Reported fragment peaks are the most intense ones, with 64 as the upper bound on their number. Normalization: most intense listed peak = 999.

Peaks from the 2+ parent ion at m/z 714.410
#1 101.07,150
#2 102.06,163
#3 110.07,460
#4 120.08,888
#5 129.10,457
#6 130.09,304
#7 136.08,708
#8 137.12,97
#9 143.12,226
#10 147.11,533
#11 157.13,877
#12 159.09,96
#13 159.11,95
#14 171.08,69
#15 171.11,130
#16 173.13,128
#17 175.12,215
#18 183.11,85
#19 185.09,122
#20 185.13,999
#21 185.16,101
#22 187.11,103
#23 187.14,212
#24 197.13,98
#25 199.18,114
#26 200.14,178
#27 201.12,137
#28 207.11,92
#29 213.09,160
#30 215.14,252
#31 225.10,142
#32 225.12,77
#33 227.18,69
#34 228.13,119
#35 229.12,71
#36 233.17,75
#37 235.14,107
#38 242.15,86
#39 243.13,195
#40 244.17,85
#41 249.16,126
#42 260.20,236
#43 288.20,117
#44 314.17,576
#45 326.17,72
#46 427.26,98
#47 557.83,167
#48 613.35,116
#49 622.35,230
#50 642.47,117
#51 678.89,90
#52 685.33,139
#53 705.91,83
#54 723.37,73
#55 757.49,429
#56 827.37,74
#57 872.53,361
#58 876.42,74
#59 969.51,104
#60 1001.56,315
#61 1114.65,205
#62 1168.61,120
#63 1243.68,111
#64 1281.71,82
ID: ALELEN(deam)DRLLLK
Assignment confidence: almost certain
Elemental formula: C63H110N16O21
Calculated monoisotopic mass: 1426.8031 Da
Cleavages seen: 9 of 11
From protein: Lamin-B2 (LMNB2, Q03252)
Position in protein: 66-77
Observed mass: 1426.805 Da
Order taken from the database: R8-L10
Annotated peaks:
imm. E	102.06
y1-H2O	129.10
y1-NH3	130.09
y1	147.11
a2	157.13
b2	185.13
internal-LL-CO	199.18
internal-LE-CO	215.14
internal-LE-H2O	225.12
internal-LL	227.18
internal-LE	243.13
y2	260.20
b3	314.17
b4	427.26
y9^2+	557.83
y10-H2O^2+	613.35
y10^2+	622.35
y5	642.47
y11^2+	678.89
y6	757.49
y7	872.53
y8	1001.56
y9	1114.65
y10	1243.68
b11	1281.71

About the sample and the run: The sample comes from Homo sapiens. The sample: material: prostate tissue, FFPE radical prostatectomy; method: Super-SILAC spike-in standard, Q Exactive; extract: whole cell protein extract, FASP digest, SAX fractionation. Peptides were generated by digestion with trypsin. Fragmentation: HCD.